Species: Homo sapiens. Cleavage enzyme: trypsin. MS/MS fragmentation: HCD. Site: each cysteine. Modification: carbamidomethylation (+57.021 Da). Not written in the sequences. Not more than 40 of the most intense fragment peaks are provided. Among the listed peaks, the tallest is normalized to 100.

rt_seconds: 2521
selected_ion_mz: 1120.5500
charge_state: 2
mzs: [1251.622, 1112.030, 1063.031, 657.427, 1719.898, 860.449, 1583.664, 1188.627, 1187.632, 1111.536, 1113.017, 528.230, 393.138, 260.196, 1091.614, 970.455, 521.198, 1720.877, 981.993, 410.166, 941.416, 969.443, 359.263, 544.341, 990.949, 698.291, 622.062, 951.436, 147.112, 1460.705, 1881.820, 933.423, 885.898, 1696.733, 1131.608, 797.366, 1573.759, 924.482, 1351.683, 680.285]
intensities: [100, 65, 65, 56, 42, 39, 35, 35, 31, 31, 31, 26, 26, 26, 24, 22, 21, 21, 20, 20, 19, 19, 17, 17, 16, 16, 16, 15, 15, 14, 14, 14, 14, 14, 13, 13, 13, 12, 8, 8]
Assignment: N[+0.9840]YNQPSEVTDRYDLGQVIK (uncertain) / NYN[+0.9840]QPSEVTDRYDLGQVIK (uncertain)
Same sequence; the site is what is uncertain.
From protein: CaM kinase-like vesicle-associated protein (CAMKV, Q8NCB2) | Species: Homo sapiens | Neutral mass: 2239.085 Da
Peak assignments, assuming the first:
147.112,y1
260.196,y2
359.263,y3
393.138,b3
521.198,b4
544.341,y5
657.427,y6
860.449,y15^2
924.482,y16^2
941.416,b16^2
990.949,b17^2
1063.031,y18^2
1091.614,y9
1111.536,prec-18^2
1112.030,prec-17^2
1188.627,y10-18
1583.664,b13
1696.733,b14
1719.898,y15
1881.820,b16